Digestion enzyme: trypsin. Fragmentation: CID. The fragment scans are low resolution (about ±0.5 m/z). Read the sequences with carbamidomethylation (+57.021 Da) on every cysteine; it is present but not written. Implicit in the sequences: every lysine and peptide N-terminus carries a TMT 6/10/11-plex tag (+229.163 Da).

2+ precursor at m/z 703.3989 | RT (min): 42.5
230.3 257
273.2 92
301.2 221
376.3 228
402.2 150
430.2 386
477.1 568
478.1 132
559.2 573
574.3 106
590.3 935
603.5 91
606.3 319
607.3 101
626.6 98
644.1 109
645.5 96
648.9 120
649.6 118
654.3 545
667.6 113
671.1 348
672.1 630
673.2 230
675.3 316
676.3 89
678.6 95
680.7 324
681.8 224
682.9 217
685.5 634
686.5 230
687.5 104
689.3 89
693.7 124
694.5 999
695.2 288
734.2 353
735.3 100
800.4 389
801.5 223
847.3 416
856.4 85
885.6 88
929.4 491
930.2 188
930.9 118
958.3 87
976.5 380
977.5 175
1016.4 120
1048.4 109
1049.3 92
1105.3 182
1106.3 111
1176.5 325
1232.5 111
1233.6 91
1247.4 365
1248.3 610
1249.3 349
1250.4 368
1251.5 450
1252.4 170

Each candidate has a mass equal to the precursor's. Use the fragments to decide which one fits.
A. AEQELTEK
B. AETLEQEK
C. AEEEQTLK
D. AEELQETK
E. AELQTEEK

D: AEELQETK.

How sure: very high, 99%
Annotated peaks: 376.3 is y1 +K, 477.1 is y2 +T, 606.3 is y3 +E, 734.2 is y4 +Q, 847.3 is y5 +L, 976.5 is y6 +E, 301.2 is b1 +A, 430.2 is b2 +E, 559.2 is b3 +E, 800.4 is b5 +LQ, 929.4 is b6 +E, 654.3 is b4-H2O, 273.2 is a1, 402.2 is a2, 694.5 is p-H2O 2+, 478.1 is y2 13C, 607.3 is y3 13C, 735.3 is y4 13C, 801.5 is b5 13C, 977.5 is y6 13C